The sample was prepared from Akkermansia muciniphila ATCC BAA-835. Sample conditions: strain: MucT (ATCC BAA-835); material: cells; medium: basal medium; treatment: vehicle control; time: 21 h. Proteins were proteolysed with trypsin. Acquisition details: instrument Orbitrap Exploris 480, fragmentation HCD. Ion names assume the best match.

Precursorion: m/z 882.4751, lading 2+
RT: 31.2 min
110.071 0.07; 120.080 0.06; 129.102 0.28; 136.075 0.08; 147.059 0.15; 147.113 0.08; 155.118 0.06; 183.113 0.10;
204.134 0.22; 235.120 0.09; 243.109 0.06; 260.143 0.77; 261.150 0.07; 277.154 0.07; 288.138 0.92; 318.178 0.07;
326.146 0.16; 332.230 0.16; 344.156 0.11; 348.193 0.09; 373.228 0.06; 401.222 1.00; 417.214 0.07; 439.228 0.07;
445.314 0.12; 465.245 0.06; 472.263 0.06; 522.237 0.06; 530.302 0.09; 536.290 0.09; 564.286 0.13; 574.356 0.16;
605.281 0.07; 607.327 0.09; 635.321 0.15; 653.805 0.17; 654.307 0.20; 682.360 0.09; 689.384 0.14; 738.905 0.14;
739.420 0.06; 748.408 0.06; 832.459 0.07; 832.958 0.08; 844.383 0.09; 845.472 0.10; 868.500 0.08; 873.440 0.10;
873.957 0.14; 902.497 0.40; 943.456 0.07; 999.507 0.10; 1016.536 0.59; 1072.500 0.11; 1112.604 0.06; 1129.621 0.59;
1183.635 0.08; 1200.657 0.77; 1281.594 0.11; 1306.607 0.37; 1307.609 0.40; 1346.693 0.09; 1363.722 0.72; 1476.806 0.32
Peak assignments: 147.113: y1, 204.134: y2, 332.230: y3, 445.314: y4, 574.356: y5, 689.384: y6, 845.472: y8, 902.497: y9, 1016.536: y10, 1129.621: y11, 1200.657: y12, 1363.722: y13, 682.360: y13++, 1476.806: y14, 738.905: y14++, 288.138: b2, 401.222: b3, 564.286: b4, 635.321: b5, 748.408: b6, 129.102: y1-H2O, 999.507: y10-NH3, 1112.604: y11-NH3, 1183.635: y12-NH3, 1346.693: y13-NH3, 147.059: a1, 260.143: a2, 373.228: a3, 536.290: a4, 607.327: a5, 873.957: parent-NH3++, 277.154: internal-LY, 348.193: internal-LYA, 136.075: immonium Y
Shortlist:
1. C(pam)LLYALNGGVDELKGK, probability 0.75
2. anything else, probability 0.25
Precursor neutral mass: 1762.936 Da